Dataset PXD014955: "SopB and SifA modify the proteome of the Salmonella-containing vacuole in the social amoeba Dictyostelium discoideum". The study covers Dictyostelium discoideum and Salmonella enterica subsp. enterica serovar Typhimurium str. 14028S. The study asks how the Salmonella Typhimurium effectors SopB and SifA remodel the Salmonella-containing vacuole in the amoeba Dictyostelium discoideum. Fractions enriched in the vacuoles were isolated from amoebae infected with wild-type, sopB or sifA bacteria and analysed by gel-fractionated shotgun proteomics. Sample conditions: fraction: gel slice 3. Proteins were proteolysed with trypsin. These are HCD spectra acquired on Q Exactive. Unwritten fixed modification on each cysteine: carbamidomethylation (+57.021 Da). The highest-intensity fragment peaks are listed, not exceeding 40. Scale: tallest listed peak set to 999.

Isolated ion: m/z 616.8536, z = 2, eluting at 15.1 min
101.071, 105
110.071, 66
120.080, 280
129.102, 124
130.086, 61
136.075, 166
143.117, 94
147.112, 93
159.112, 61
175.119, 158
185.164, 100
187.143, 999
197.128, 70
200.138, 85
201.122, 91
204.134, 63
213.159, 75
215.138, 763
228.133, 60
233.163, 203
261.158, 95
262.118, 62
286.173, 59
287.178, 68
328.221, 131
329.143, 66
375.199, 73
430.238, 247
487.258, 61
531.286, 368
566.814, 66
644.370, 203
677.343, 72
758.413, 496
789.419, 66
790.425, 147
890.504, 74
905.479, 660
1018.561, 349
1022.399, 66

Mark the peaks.
187.143: a2; 215.138: b2; 905.479: y8; 758.413: y7; 531.286: y5; 1018.561: y9; 120.080: imm. F; 430.238: y4; 644.370: y6; 233.163: internal IF-CO; 175.119: y1; 328.221: b3; 261.158: internal IF; 200.138: internal NI-CO; 375.199: internal IFN; 197.128: b2-H2O; 262.118: internal FN; 228.133: internal NI

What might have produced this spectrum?
TIIFNITPASR, high, 99%

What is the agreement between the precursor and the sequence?
The error is +0.1 ppm, given a calculated m/z of 616.8535.

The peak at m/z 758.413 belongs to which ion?
m/z 758.413 is due to y7, that is, the last 7 residues (NITPASR), charge 1+.